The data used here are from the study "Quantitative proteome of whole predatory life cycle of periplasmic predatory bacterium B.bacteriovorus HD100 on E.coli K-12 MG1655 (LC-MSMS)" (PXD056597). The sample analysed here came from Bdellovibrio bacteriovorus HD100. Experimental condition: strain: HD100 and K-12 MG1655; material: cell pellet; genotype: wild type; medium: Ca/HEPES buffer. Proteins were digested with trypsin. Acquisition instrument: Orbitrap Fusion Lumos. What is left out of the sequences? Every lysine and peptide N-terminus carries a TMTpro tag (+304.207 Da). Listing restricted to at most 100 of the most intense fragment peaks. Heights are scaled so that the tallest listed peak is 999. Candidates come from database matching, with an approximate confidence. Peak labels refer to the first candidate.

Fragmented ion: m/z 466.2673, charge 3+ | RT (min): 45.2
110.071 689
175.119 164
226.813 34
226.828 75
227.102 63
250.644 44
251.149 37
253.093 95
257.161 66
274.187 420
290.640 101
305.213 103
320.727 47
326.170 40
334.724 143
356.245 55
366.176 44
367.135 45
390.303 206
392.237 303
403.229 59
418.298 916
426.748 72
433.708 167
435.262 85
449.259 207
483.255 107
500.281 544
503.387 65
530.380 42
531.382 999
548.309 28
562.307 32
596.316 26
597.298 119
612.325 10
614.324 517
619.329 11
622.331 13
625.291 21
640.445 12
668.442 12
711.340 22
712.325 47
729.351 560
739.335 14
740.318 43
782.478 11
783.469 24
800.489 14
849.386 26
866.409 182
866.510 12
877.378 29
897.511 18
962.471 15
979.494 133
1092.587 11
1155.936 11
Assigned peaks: 175.119: y1 +R; 274.187: y2 +V; 403.229: y3 +E; 500.281: y4 +P; 250.644: y4(2+); 614.324: y5 +N; 729.351: y6 +D; 866.409: y7 +H; 433.708: y7(2+); 979.494: y8 +L; 418.298: b1 +I; 531.382: b2 +L; 668.442: b3 +H; 334.724: b3(2+); 783.469: b4 +D; 392.237: b4(2+); 897.511: b5 +N; 449.259: b5(2+); 562.307: b7(2+) +PE; 257.161: y2-NH3; 483.255: y4-NH3; 596.316: y5-H2O; 597.298: y5-NH3; 711.340: y6-H2O; 712.325: y6-NH3; 849.386: y7-NH3; 962.471: y8-NH3; 390.303: a1; 503.387: a2; 640.445: a3; 227.102: internal PE; 251.149: internal LH; 253.093: internal HD; 326.170: internal PEV; 366.176: internal LHD; 367.135: internal HDN; 110.071: Imm-H; 305.213: intact tag
Candidates: {"ILHDNPEVR": "firm"}
Modified residues: only the fixed ones
Formula: C55[13C]7H102N16[15N]2O18
Monoisotopic mass: 1395.7795 Da
Error: +0.4 ppm
Explained intensity: 91%
Bond coverage: 8 of 8
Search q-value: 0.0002